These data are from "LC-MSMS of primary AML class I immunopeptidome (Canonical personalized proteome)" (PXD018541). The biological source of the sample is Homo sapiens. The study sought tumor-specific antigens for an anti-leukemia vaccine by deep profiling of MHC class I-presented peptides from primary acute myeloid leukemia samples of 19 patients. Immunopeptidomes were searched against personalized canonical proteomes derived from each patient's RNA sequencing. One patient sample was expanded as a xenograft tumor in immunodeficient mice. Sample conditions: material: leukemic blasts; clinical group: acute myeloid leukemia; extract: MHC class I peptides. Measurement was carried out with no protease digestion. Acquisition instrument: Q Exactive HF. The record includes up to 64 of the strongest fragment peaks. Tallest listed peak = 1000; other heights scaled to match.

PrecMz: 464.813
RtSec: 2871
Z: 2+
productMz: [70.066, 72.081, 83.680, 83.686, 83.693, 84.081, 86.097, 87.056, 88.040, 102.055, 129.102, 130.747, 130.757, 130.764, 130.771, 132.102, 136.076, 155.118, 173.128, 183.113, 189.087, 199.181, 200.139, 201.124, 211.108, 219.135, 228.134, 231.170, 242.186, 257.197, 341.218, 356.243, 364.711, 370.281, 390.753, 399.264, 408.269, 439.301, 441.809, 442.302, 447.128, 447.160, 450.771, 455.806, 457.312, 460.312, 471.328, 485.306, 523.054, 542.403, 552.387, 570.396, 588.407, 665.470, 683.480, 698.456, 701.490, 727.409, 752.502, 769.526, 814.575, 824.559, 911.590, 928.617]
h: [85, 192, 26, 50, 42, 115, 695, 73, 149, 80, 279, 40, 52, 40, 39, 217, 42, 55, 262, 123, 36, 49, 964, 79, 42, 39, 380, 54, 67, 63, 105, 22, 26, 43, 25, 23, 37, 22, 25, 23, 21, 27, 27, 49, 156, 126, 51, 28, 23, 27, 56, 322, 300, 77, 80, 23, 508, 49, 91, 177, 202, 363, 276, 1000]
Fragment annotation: 132.102 [y1], 231.170 [y2], 460.312 [y4], 588.407 [y5], 701.490 [y6], 814.575 [y7], 228.134 [b2], 341.218 [b3], 698.456 [b6], 399.264 [b7++], 442.302 [y4-H2O], 570.396 [y5-H2O], 683.480 [y6-H2O], 211.108 [b2-NH3], 390.753 [b7-NH3++], 87.056 [a1], 200.139 [a2], 455.806 [precursor-H2O++], 928.617 [precursor], 173.128 [TV-CO internal], 183.113 [TV-H2O internal], 201.124 [TV internal], 242.186 [IK internal], 257.197 [KK internal], 370.281 [IKK internal], 457.312 [KKTV internal], 471.328 [IKKT internal], 72.081 [Imm-V], 84.081 [Imm-K-NH3], 86.097 [Imm-L/I]
First choice: NLIKKTVL (99%)
Modifications: none
Protein match: WD repeat-containing protein 43 (WDR43, Q15061)
Protein positions: 488-495
Taxon: Homo sapiens
Observed mass: 927.611 Da
Stretches of unproven order: K5-T6